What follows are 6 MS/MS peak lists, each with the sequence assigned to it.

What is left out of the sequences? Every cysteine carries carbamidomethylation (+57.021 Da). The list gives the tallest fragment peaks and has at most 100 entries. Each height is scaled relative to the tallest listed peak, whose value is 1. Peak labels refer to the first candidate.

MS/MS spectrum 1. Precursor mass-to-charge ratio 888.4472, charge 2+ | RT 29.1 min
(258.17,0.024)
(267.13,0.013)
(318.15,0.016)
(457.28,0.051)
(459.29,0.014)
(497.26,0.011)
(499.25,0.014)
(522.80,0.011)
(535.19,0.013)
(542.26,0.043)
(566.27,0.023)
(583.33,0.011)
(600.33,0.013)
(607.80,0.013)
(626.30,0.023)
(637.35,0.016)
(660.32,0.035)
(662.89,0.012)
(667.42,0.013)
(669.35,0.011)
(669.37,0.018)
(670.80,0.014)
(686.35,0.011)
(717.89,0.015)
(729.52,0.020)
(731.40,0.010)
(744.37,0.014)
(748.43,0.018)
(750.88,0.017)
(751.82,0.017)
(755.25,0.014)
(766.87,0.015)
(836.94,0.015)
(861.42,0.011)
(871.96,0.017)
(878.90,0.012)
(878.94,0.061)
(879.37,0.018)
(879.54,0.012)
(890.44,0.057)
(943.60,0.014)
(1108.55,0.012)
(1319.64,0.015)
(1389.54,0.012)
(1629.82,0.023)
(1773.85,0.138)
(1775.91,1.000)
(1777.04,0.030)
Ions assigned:
m/z 457.28: y4
m/z 542.26: b4
m/z 660.32: b11 2+
m/z 1629.82: b14
m/z 750.88: y13 2+
m/z 1319.64: b11
m/z 669.35: y6
m/z 497.26: b8 2+
m/z 686.35: y12 2+
Likeliest peptide: KFEHPWPANPDPNVK
Conf.: 90%
Precursor error: +0.4 ppm

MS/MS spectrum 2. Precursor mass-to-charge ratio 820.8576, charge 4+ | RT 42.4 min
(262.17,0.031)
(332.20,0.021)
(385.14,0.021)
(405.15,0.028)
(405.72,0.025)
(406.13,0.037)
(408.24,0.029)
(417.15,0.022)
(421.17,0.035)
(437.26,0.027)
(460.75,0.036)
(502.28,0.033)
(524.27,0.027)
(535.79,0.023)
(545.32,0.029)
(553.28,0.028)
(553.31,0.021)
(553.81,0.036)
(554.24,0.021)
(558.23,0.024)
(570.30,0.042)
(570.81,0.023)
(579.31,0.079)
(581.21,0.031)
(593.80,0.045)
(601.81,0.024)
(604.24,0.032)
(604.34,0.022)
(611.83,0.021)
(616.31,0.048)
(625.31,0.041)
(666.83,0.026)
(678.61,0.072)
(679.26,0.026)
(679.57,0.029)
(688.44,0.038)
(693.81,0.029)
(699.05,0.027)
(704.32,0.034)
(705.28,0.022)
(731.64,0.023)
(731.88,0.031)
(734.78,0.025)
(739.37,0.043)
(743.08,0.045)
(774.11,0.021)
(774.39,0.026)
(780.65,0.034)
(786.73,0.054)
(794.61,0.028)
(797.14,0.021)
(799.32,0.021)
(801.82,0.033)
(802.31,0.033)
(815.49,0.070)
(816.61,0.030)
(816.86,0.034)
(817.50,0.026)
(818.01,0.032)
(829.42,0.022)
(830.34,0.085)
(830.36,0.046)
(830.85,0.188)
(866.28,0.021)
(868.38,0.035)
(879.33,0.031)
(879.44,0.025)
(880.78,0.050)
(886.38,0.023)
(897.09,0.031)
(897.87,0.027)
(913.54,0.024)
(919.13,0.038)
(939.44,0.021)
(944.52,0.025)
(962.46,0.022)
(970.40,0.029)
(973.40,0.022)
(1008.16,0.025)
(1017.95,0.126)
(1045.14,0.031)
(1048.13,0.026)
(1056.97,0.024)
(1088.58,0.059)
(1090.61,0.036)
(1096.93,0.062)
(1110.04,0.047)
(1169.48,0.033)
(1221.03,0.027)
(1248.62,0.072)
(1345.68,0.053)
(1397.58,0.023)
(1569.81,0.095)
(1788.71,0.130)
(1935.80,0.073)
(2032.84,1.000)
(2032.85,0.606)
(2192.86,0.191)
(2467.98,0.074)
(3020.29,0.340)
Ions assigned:
m/z 2032.84: y17
m/z 3020.29: y26
m/z 2192.86: y18
m/z 1788.71: y15
m/z 830.34: y14 2+
m/z 1935.80: y16
m/z 1248.62: b11
m/z 815.49: b7
m/z 1096.93: y18 2+
m/z 1088.58: b10
m/z 1345.68: b12
m/z 616.31: b11-NH3 2+
m/z 816.86: prec-NH3 4+ 13C
m/z 801.82: y13 2+
m/z 1045.14: y27 3+
m/z 816.61: prec-NH3 4+
m/z 408.24: b7 2+
m/z 944.52: b8
m/z 535.79: b10-H2O 2+
m/z 332.20: b3
Likeliest peptide: FLADRLVEGSCPFEGCNYDSARGDQCEK
Conf.: 90%
Precursor error: -0.2 ppm

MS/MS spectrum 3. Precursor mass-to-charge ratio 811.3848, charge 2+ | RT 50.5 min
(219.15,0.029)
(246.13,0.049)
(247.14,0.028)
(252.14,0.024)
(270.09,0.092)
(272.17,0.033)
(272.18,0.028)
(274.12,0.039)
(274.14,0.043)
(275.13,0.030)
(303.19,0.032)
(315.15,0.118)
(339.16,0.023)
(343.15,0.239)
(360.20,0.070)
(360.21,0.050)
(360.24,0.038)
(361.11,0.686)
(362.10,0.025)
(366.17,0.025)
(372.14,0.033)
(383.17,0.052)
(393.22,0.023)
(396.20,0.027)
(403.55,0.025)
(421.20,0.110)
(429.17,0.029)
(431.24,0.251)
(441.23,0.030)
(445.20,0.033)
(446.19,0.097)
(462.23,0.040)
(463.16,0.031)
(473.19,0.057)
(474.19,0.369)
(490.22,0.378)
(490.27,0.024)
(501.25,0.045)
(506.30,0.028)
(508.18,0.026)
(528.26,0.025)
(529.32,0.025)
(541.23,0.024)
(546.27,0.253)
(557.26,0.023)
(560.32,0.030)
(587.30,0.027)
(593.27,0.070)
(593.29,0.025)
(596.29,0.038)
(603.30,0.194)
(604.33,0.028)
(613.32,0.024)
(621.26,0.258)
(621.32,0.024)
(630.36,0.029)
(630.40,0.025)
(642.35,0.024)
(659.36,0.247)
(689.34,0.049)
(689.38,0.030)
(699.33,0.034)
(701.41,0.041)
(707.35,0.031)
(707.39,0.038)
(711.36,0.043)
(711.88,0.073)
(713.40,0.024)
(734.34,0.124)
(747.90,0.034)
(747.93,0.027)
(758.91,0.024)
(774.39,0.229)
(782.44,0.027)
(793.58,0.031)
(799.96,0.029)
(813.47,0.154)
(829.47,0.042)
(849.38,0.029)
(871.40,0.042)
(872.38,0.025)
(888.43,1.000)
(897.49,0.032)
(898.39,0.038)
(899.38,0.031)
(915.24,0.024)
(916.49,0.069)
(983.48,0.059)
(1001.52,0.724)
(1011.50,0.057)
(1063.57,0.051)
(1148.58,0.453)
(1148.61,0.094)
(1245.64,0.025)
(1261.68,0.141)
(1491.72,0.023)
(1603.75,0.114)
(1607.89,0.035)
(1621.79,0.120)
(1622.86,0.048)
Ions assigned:
m/z 888.43: y8
m/z 1001.52: y9
m/z 621.26: b5
m/z 659.36: y6
m/z 774.39: y7
m/z 734.34: b6
m/z 1621.79: prec
m/z 593.27: a5
m/z 983.48: y9-H2O
m/z 246.13: a2
m/z 501.25: y9 2+
m/z 871.40: y8-NH3
m/z 274.12: b2
m/z 593.29: y11 2+
Likeliest peptide: WSYSPLNDNVEAAR
Conf.: 90%
Precursor error: +1.1 ppm

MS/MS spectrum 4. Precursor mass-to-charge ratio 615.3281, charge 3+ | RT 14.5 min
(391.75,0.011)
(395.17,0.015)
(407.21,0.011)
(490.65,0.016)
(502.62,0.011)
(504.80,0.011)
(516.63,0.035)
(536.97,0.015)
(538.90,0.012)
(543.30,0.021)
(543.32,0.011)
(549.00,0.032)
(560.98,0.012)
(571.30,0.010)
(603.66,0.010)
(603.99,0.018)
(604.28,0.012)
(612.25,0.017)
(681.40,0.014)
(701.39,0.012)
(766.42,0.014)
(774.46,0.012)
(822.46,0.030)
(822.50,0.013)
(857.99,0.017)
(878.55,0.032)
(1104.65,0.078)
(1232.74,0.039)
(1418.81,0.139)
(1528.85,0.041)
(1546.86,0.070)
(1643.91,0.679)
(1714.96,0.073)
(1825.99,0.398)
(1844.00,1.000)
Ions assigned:
m/z 1844.00: prec
m/z 1643.91: y14
m/z 1418.81: y12
m/z 1104.65: y9
m/z 1714.96: y15
m/z 1546.86: y13
m/z 1528.85: y13-H2O
m/z 1232.74: y10
m/z 878.55: y7
m/z 822.46: y14 2+
m/z 857.99: y15 2+
m/z 681.40: y11 2+
m/z 701.39: y12-NH3 2+
Likeliest peptide: EAPQGEKPEPVRTHLR
Conf.: 90%
Precursor error: -4.1 ppm

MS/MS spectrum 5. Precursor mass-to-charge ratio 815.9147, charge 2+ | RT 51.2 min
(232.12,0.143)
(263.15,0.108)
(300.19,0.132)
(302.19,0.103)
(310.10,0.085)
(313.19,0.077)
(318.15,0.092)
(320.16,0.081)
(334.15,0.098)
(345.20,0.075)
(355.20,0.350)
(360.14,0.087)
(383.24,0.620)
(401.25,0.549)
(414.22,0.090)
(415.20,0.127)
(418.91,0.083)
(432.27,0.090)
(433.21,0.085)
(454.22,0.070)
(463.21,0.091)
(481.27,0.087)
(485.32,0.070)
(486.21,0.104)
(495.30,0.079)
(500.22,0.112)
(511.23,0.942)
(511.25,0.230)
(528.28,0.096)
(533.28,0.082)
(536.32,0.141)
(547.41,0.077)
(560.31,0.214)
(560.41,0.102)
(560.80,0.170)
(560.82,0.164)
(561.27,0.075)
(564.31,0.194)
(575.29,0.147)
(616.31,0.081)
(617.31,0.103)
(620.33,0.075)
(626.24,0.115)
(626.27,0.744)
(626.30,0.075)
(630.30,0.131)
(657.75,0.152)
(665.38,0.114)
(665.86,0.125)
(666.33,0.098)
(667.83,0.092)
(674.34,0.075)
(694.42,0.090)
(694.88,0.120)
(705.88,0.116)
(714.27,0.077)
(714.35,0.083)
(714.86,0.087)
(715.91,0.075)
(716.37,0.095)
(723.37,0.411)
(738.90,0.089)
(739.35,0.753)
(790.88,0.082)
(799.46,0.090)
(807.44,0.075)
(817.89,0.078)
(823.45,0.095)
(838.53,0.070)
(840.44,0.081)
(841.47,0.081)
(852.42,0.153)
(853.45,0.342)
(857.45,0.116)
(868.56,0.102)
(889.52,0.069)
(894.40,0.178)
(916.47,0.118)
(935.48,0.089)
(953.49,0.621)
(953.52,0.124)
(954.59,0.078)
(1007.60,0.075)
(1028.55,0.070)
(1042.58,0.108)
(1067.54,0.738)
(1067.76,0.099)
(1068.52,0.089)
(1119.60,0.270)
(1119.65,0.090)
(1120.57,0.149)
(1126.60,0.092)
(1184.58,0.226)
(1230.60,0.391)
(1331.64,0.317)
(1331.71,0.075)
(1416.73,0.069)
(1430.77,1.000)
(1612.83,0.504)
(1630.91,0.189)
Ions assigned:
m/z 511.23: y4
m/z 739.35: y6
m/z 626.27: y5
m/z 1067.54: y9
m/z 953.49: y8
m/z 383.24: b4-H2O
m/z 401.25: b4
m/z 1230.60: y10
m/z 1331.64: y11
m/z 564.31: b5
m/z 852.42: y7
m/z 300.19: b3
m/z 666.33: y11 2+
m/z 935.48: y8-H2O
m/z 433.21: int(IDGF)
m/z 714.35: y12-NH3 2+
m/z 454.22: y3
Likeliest peptide: SVITYNTLIDGFCK
Conf.: 99%
Precursor error: +4.7 ppm

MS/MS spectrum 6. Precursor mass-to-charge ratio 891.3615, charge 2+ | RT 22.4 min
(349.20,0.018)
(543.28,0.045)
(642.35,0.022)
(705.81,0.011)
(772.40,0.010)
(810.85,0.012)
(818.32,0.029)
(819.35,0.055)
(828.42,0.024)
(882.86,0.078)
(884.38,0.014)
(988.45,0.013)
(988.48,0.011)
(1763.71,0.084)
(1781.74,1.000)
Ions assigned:
m/z 1781.74: prec
m/z 882.86: prec-NH3 2+
m/z 819.35: y15 2+
m/z 543.28: y5
m/z 818.32: b16 2+
m/z 828.42: y8
m/z 642.35: y6
m/z 349.20: y3
m/z 988.45: y9
Likeliest peptide: GSGGNCFNCGEVGHMAK
Conf.: 90%
Precursor error: +0.3 ppm

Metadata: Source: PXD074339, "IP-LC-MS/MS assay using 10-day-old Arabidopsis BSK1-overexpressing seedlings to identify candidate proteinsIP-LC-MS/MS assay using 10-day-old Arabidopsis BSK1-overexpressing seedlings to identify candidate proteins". Sample: Arabidopsis thaliana. Recorded for this sample: material: seedlings; time: 10 days; extract: anti-GFP immunoprecipitation. Enzymatic digestion was performed using trypsin. The fragmentation method was CID, and the measurements were made on timsTOF Pro.